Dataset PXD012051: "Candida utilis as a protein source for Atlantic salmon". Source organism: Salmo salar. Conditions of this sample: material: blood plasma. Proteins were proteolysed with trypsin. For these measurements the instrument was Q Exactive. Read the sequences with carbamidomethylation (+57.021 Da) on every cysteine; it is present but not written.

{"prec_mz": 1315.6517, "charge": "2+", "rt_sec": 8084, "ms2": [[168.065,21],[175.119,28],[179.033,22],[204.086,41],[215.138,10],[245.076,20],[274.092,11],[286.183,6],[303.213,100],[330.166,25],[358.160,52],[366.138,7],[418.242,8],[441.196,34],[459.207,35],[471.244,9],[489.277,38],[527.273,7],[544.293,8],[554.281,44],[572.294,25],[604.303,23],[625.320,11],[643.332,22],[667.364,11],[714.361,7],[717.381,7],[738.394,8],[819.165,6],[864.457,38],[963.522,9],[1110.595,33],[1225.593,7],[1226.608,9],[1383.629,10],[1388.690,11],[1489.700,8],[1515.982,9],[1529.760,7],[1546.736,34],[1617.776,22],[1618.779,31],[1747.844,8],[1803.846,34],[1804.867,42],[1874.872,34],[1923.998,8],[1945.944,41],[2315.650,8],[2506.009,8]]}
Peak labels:
  175.119 y1 +R
  303.213 y2 +K
  418.242 y3 +D
  489.277 y4 +A
  604.303 y5 +D
  717.381 y6 +I
  864.457 y7 +F
  963.522 y8 +V
  1110.595 y9 +F
  1388.690 y11 +YD
  1546.736 y13 +GT
  1617.776 y14 +A
  1803.846 y16 +GE
  1874.872 y17 +A
  1945.944 y18 +A
  215.138 b2 +TL
  330.166 b3 +D
  459.207 b4 +E
  572.294 b5 +L
  286.183 y2-NH3
  441.196 b4-H2O
  554.281 b5-H2O
  667.364 b6-H2O
  738.394 b7-H2O
  544.293 a5
  245.076 int DE
  358.160 int LDE
  471.244 int LDEL
  1618.779 y14 isotope
Interpretation: TLDELIAAGEAGTYDFVFIDADKR
Chance of being right: 99%
Other possibilities: nothing close
Modified residues: none | Formula: C118H180N28O40 | Monoisotopic mass: 2629.2912 Da | Precursor error: -0.9 ppm | Matched intensity: 74% | Cleavages seen: 19 of 23 | Measured neutral mass: 2629.289 Da | Stretches of unproven order: T1-L2, G9-E10, G12-T13, Y14-D15